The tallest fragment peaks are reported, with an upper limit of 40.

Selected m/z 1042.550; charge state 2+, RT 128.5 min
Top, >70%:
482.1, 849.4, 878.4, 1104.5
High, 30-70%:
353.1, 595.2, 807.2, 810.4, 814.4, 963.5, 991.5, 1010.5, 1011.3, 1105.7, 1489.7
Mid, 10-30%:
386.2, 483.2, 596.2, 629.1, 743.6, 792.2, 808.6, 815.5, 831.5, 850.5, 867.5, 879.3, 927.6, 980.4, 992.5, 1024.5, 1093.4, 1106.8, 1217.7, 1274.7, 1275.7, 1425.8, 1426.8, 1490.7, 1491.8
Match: (pyro)-QIQEINTGILIANGADM(ox)KR
Estimated probability: 0.99
PTMs: cyclisation to pyroglutamate on the N-terminus and oxidation on M17
Molecular formula: C88H150N26O30S
Share of listed intensity explained: 71%
Backbone bonds with an ion: 9 of 18
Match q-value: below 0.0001
Protein match: Bifunctional protein GlmU (glmU, P0ACC8)
Residues: 164-182
Organism: Escherichia coli
Order not shown by the fragments: Q1-Q3, N6-T7, N13-R19
Marked peaks: 353.1: b3; 482.1: b4; 483.2: b4 M+1; 595.2: b5; 596.2: b5 M+1; 792.2: b7-H2O; 807.2: y7; 810.4: b7; 849.4: b8-H2O; 850.5: b8-H2O M+1; 867.5: b8; 878.4: y8; 879.3: y8 M+1; 980.4: b9; 991.5: y9; 992.5: y9 M+1; 1093.4: b10; 1104.5: y10; 1105.7: y10 M+1; 1217.7: y11; 1274.7: y12; 1275.7: y12 M+1; 1489.7: y14; 1490.7: y14 M+1

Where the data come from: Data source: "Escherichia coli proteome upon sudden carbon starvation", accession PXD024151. The sample under study is from Escherichia coli. The sample: material: cells. For digestion, trypsin was used. Acquisition details: instrument LTQ Orbitrap Elite, fragmentation CID. Low-resolution MS/MS; allow 0.5 m/z on fragment masses.